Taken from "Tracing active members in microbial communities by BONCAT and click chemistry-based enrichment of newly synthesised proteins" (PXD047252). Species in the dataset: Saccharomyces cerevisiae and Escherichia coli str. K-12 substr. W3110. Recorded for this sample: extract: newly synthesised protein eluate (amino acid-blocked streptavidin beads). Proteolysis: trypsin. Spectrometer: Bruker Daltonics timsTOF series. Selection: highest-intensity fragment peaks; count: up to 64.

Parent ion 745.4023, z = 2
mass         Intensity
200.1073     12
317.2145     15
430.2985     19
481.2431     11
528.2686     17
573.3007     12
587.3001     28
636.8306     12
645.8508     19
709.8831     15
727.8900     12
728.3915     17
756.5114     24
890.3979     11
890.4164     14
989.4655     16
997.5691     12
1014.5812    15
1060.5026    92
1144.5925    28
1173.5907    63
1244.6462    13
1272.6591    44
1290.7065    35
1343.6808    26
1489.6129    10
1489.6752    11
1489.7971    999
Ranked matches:
- AQFEEERVALVAK (0.99)
Molecular formula: C66H108N18O21
Error: -2.4 ppm
Backbone bonds with an ion: 10 of 12
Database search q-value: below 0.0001
Source protein: Elongation factor Ts (tsf, P0A6P3)
Protein's organism: Escherichia coli
Peak assignments:
  317.21 y3
  430.30 y4
  587.30 b10++
  636.83 b11++
  645.85 y11++
  709.88 y12++
  756.51 y7
  890.40 b7
  989.47 b8
  997.57 y9-NH3
  1014.58 y9
  1060.50 b9
  1173.59 b10
  1272.66 b11
  1290.71 y11
  1343.68 b12
  1489.80 prec